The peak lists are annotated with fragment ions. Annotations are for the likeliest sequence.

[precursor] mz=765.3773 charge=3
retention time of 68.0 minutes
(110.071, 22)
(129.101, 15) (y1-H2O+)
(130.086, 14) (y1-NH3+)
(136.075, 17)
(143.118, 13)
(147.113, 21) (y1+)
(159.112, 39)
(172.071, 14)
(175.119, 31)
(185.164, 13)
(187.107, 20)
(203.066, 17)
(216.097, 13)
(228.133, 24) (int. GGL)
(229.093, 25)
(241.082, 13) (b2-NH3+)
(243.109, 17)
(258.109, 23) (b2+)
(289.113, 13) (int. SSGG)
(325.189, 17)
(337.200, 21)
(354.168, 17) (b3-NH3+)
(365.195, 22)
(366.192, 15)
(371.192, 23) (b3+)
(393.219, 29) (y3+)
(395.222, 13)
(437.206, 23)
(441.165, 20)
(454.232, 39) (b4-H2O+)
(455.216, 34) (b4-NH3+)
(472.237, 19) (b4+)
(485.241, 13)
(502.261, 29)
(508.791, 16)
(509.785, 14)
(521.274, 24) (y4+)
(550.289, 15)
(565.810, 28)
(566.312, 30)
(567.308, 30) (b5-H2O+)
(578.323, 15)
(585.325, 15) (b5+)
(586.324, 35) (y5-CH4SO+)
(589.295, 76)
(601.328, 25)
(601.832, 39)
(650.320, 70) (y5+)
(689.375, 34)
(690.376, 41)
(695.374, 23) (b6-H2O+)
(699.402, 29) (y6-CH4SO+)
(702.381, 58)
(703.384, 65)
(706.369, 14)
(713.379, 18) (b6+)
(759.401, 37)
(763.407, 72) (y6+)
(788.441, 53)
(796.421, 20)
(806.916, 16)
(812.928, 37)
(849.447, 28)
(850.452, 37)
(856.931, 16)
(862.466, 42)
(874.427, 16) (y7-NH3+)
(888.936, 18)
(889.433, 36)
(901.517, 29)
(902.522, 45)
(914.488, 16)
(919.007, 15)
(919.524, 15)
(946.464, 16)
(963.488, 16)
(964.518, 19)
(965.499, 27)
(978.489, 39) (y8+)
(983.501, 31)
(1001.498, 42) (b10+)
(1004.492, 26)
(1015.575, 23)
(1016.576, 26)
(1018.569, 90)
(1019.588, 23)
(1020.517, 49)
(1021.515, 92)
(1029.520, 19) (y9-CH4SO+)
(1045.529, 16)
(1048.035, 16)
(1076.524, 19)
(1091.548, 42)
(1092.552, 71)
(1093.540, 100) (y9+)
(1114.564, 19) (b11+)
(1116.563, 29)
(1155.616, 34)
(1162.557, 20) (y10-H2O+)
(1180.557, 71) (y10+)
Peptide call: QEITIQSSGGLSDSQIEQM(+15.99)VK
Assignment confidence: 99%
Modifications: oxidation on M19
Elemental formula: C94H160N26O38S
Monoisotopic mass: 2293.1108 Da
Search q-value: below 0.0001
Source protein: Heat shock protein (TGME49_251780, A0A125YYP6)
Protein positions: 597-617
Measured neutral mass: 2293.110 Da

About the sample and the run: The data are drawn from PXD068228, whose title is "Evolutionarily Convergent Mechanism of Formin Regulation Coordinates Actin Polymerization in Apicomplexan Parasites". The sample was sourced from Toxoplasma gondii ME49. Conditions of this sample: strain: ME49; extract: in-gel tryptic digest. The enzyme used for digestion was trypsin. The experiment used Orbitrap Eclipse as its mass spectrometer.